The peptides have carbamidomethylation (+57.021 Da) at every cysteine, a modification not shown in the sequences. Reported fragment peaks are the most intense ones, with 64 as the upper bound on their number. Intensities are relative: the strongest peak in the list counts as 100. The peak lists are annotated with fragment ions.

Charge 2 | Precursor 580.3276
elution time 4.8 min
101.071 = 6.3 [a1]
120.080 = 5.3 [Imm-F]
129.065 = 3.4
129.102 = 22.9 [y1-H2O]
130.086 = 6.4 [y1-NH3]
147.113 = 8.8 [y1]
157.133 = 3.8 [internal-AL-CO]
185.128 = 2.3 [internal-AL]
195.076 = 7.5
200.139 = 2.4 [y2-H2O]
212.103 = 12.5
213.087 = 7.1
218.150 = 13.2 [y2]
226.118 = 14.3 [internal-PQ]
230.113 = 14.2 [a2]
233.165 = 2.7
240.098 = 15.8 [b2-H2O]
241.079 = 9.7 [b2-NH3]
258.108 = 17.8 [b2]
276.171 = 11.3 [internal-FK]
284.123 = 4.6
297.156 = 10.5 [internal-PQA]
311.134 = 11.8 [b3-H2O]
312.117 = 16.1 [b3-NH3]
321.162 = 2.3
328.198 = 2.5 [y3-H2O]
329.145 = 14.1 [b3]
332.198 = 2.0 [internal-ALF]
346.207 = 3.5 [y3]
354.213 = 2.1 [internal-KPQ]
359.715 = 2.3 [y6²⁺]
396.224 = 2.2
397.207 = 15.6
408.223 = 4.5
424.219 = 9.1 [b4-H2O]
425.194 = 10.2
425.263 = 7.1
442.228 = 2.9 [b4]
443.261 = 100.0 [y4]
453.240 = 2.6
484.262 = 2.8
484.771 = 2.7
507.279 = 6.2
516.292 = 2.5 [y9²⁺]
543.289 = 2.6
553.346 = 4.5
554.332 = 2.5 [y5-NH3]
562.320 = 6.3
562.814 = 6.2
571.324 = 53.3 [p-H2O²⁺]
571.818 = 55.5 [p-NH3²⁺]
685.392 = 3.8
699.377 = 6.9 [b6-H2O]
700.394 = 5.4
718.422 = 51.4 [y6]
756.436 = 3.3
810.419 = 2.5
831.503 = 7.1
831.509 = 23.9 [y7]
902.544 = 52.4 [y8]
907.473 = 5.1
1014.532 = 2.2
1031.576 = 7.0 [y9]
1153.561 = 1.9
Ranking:
* QEALFKPQAK - 99%
PTMs: none
Formula: C53H86N14O15
Calculated monoisotopic mass: 1158.6397 Da
Backbone bonds with an ion: 8 of 9
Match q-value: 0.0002

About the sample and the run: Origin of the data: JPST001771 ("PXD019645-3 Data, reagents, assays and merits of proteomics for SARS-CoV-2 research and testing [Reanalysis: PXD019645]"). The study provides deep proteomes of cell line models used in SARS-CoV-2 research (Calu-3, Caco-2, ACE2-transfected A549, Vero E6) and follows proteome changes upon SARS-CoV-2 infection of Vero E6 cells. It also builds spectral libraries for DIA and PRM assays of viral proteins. The peptides come from proteins digested with trypsin. The mass spectrometer was Orbitrap Fusion Lumos.